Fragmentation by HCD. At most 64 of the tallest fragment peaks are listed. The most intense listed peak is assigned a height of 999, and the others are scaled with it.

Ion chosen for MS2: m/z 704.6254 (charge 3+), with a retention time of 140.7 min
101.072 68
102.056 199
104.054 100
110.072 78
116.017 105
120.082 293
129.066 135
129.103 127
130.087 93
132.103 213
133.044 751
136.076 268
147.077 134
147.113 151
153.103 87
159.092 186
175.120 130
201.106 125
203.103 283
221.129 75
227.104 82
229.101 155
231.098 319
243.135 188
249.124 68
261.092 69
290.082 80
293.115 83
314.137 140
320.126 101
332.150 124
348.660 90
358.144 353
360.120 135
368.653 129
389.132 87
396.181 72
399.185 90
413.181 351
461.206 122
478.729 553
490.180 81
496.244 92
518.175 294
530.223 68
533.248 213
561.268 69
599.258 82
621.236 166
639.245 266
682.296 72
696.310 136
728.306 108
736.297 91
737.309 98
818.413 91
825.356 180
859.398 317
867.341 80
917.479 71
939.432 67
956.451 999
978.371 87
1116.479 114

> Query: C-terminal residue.
Residue: leucine or isoleucine (L/I).

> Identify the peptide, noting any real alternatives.
TETFC(+57.02)PMEC(+57.02)PPNSHYEL 0.99

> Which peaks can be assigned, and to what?
132.103 = y1, 561.268 = y4, 859.398 = y7, 956.451 = y8, 478.729 = y8++, 1116.479 = y9, 737.309 = y12++, 231.098 = b2, 332.150 = b3, 639.245 = b5, 736.297 = b6, 867.341 = b7, 243.135 = y2-H2O, 939.432 = y8-NH3, 728.306 = y12-H2O++, 314.137 = b3-H2O, 461.206 = b4-H2O, 621.236 = b5-H2O, 978.371 = b8-H2O, 203.103 = a2, 201.106 = internal PM-CO, 221.129 = internal TF-CO, 229.101 = internal PM, 249.124 = internal TF, 261.092 = internal ME, 290.082 = internal EC(+57.02), 293.115 = internal YE, 358.144 = internal PME, 389.132 = internal C(+57.02)PM, 518.175 = internal C(+57.02)PME, 533.248 = internal PPNSH, 599.258 = internal PNSHY, 696.310 = internal PPNSHY, 102.056 = Imm-E, 104.054 = Imm-M, 110.072 = Imm-H, 120.082 = Imm-F, 133.044 = Imm-C(cam), 136.076 = Imm-Y

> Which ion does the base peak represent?
m/z 956.451: y8, the last 8 residues (PPNSHYEL), charge 1+.